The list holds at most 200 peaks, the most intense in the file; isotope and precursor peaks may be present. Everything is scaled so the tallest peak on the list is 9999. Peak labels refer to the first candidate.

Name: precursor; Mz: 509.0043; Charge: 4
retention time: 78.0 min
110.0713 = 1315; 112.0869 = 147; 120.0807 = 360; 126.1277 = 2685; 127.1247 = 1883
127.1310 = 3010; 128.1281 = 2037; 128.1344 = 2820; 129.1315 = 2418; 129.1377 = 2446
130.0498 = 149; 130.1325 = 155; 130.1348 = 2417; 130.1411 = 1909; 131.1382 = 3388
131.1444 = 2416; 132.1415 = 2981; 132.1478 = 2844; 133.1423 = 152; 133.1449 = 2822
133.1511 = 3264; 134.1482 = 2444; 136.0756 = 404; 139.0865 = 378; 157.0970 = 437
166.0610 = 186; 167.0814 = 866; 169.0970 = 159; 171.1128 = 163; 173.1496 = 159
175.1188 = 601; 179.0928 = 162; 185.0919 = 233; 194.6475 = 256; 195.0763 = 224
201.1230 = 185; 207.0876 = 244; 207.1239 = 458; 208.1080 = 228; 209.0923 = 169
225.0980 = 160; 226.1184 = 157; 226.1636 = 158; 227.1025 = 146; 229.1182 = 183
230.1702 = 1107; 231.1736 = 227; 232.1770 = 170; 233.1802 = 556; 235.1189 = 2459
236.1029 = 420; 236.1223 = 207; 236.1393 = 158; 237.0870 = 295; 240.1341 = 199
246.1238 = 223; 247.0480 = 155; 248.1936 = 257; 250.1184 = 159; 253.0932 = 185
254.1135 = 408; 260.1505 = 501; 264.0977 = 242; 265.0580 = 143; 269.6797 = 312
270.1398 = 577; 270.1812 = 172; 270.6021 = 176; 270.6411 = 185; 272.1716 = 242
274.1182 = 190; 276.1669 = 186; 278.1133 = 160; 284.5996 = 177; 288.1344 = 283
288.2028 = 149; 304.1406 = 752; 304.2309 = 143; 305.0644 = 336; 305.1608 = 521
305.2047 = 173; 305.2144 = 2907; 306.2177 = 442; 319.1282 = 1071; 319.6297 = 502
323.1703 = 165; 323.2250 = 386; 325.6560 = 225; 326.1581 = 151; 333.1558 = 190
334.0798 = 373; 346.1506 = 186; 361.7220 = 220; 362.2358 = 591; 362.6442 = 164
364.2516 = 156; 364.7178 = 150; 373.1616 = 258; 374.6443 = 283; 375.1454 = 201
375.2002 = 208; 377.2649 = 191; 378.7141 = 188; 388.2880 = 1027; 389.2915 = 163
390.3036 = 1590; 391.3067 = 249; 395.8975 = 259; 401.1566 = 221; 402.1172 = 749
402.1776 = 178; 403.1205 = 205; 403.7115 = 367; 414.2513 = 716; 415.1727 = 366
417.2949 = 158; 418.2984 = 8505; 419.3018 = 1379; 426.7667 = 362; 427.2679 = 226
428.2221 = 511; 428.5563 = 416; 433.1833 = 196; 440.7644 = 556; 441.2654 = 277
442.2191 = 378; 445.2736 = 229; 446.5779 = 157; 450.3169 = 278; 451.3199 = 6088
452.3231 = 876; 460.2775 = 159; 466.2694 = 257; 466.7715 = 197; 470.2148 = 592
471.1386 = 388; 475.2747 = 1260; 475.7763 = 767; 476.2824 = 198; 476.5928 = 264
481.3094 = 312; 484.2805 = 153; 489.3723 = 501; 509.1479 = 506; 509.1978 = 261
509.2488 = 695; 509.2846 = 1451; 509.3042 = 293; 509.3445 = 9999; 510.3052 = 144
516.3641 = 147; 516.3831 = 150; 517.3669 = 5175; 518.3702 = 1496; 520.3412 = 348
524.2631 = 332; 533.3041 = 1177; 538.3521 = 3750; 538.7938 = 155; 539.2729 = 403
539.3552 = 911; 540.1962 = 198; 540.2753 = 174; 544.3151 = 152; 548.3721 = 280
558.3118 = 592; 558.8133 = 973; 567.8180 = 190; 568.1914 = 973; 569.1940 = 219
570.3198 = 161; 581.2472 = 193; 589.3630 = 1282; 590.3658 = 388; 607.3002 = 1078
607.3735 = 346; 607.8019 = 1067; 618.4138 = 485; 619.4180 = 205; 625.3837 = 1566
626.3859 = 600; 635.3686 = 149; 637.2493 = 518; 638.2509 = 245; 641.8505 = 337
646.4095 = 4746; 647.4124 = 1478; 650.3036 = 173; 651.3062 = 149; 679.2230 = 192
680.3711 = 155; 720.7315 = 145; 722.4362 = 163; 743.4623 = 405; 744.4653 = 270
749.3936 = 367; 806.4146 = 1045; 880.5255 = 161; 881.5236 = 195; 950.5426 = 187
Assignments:
* 110.0713 = imm. H
* 126.1277 = reporter ion
* 127.1247 = reporter ion
* 127.1310 = reporter ion
* 128.1281 = reporter ion
* 128.1344 = reporter ion
* 129.1315 = reporter ion
* 129.1377 = reporter ion
* 130.1325 = reporter ion
* 130.1348 = reporter ion
* 130.1411 = reporter ion
* 131.1382 = reporter ion
* 131.1444 = reporter ion
* 132.1415 = reporter ion
* 132.1478 = reporter ion
* 133.1423 = reporter ion
* 133.1449 = reporter ion
* 133.1511 = reporter ion
* 134.1482 = reporter ion
* 157.0970 = internal PS-CO
* 167.0814 = internal PS-H2O
* 185.0919 = internal PS
* 201.1230 = internal VE-CO
* 207.1239 = internal PH-CO
* 209.0923 = internal EP-H2O
* 226.1636 = y1(2+)
* 227.1025 = internal EP
* 229.1182 = internal VE
* 235.1189 = internal PH
* 236.1223 = internal PH isotope
* 247.0480 = internal S[Phospho]P-H2O
* 265.0580 = internal S[Phospho]P
* 269.6797 = y2(2+)
* 270.1812 = y2(2+) isotope
* 305.0644 = internal HS[Phospho]
* 305.2144 = cleaved tag
* 306.2177 = cleaved tag isotope
* 361.7220 = y4(2+)
* 390.3036 = a1
* 391.3067 = a1 isotope
* 402.1172 = internal PHS[Phospho]
* 403.1205 = internal PHS[Phospho] isotope
* 418.2984 = b1
* 419.3018 = b1 isotope
* 440.7644 = b5(2+)
* 441.2654 = b5(2+) isotope
* 451.3199 = y1
* 452.3231 = y1 isotope
* 475.2747 = b6-H3PO4(2+)
* 475.7763 = b6-H3PO4(2+) isotope
* 476.2824 = b6-H3PO4(2+) 2nd isotope
* 489.3723 = a2
* 517.3669 = b2
* 518.3702 = b2 isotope
* 520.3412 = y2-H2O
* 524.2631 = b6(2+)
* 538.3521 = y2
* 539.3552 = y2 isotope
* 607.3002 = b8-H3PO4(2+)
* 607.3735 = y3-H2O
* 607.8019 = b8-H3PO4(2+) isotope
* 618.4138 = a3
* 619.4180 = a3 isotope
* 625.3837 = y3
* 626.3859 = y3 isotope
* 646.4095 = b3
* 647.4124 = b3 isotope
* 722.4362 = y4
* 743.4623 = b4
* 744.4653 = b4 isotope
* 880.5255 = b5
Ranking: {"[TMTpro]-LVEPHS[Phospho]PS[Phospho]PSSK[TMTpro]": "99%"}
Modifications: a TMTpro tag on the N-terminus, phosphorylation on S6, phosphorylation on S8 and a TMTpro tag on K12; Chemical formula: C71[13C]14H141N17[15N]4O31P2; Calculated monoisotopic mass: 2031.9929 Da; Precursor mass error: -2.3 ppm; Intensity explained: 66%; Bonds covered: 10 of 11; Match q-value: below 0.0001; Protein: Zinc finger protein 609 (ZNF609, O15014); Taxon: Homo sapiens

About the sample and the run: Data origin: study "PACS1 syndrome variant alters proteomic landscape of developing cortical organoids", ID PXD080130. The sample under study is from Homo sapiens. Sample details: material: cortical organoids. The protein sample was treated with trypsin for digestion. Fragment spectra were generated by HCD and measured on Orbitrap Fusion Lumos.